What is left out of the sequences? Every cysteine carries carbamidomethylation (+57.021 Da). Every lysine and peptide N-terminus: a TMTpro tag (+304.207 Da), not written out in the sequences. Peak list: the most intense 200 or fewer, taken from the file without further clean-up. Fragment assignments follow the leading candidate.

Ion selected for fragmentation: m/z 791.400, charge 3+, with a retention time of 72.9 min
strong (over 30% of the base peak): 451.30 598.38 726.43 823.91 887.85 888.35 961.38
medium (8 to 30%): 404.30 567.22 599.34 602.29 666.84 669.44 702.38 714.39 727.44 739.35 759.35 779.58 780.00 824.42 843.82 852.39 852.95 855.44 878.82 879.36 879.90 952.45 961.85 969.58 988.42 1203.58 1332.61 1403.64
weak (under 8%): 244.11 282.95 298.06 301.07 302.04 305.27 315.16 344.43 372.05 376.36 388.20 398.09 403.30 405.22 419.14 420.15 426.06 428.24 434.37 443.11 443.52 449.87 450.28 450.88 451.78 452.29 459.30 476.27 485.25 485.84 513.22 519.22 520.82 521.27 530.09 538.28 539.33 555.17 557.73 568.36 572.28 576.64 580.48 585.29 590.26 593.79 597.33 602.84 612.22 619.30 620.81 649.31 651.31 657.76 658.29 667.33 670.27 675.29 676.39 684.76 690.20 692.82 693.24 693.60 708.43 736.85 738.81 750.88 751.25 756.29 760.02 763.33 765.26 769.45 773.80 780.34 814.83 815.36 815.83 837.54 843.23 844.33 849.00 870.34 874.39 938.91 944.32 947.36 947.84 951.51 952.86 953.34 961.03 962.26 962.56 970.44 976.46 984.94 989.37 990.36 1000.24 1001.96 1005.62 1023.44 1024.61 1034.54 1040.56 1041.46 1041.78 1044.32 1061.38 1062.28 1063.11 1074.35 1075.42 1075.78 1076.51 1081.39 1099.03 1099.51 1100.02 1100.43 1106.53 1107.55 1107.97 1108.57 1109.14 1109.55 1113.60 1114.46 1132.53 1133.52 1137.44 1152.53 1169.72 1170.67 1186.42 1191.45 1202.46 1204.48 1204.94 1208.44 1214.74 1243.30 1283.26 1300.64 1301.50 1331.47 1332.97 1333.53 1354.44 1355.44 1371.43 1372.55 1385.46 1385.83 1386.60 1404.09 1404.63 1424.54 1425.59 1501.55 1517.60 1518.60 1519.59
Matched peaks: 404.30 is b(1), 405.22 is b(1) iso1, 451.30 is y(1), 485.25 is y(6)²⁺, 520.82 is y(7)²⁺, 567.22 is b(2) or b(7)²⁺, 585.29 is y(8)²⁺, 598.38 is y(2), 599.34 is y(2) iso1, 602.29 is b(8)²⁺, 666.84 is b(9)²⁺, 669.44 is y(3), 670.27 is y(3) iso1, 702.38 is b(10)²⁺, 708.43 is y(4)-H2O, 714.39 is b(3), 726.43 is y(4), 727.44 is y(4) iso1, 759.35 is b(11)²⁺, 823.91 is b(12)²⁺, 837.54 is y(5)-H2O, 843.82 is b(13)-H2O²⁺ or b(13)-NH3²⁺, 852.39 is b(13)²⁺, 855.44 is y(5), 874.39 is b(4), 878.82 is b(14)-H2O²⁺, 887.85 is b(14)²⁺, 951.51 is y(6)-H2O, 952.45 is y(6)-NH3 or b(15)-H2O²⁺, 961.38 is b(15)²⁺, 969.58 is y(6), 988.42 is b(5), 989.37 is b(5) iso1, 1040.56 is y(7), 1041.46 is y(7) iso1, 1075.42 is b(6), 1132.53 is b(7), 1133.52 is b(7) iso1, 1203.58 is b(8), 1204.48 is b(8) iso1, 1332.61 is b(9), 1403.64 is b(10)
Peptide call: VYFCNSGAEANEGAFK
Reliability: confident
Formula: C93[13C]14H160N22[15N]4O32S
Cleavages seen: 14 of 15
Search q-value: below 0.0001
Protein: Acetylornithine aminotransferase (argD, A0A291Q3S8)
Position in protein: 100-115
Residues the ladder does not order: Y2-F3

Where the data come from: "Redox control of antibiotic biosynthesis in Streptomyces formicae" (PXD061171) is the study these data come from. Sample organism: Streptomyces formicae. Sample details: material: whole-cell biomass; medium: SFM agar; time: 5 days growth. Digestion was done with trypsin. Instrument: Orbitrap Eclipse; fragmentation: CID. Fragment tolerance: 0.5 m/z.